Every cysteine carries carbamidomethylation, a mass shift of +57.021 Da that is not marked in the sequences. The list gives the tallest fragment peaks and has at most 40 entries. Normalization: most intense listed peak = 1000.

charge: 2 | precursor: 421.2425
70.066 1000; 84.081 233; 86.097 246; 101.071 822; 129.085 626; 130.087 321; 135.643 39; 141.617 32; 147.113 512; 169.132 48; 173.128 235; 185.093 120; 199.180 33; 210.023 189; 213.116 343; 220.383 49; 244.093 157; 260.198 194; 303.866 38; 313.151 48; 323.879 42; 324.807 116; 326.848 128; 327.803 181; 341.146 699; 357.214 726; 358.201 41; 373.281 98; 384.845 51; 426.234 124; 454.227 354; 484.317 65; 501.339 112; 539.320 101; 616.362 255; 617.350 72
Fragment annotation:
- y1, 147.113
- y2, 260.198
- y3, 373.281
- y4, 501.339
- y5, 616.362
- y6++, 357.214
- b4, 341.146
- y1-NH3, 130.087
- y4-NH3, 484.317
- a2, 101.071
- a4, 313.151
- DQ internal, 244.093
- PDQL internal, 454.227
- immonium P, 70.066
- immonium K-NH3, 84.081
- immonium L/I, 86.097
Potential peptides:
  GAPDQLLK	99%
Share of listed intensity explained: 69%; From protein: P-type Ca(2+) transporter (SP_1551, A0A0H2UQU8); Protein positions: 465-472; Precursor neutral mass: 840.470 Da; Order taken from the database: G1-A2

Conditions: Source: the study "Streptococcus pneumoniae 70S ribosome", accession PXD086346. Taxonomy: Streptococcus pneumoniae TIGR4. Sample conditions: strain: TIGR4; material: purified 70S ribosome; genotype: wild type; extract: in-gel trypsin digest, three gel slices. Protease for the digest: trypsin. The instrument in this experiment was Q Exactive HF.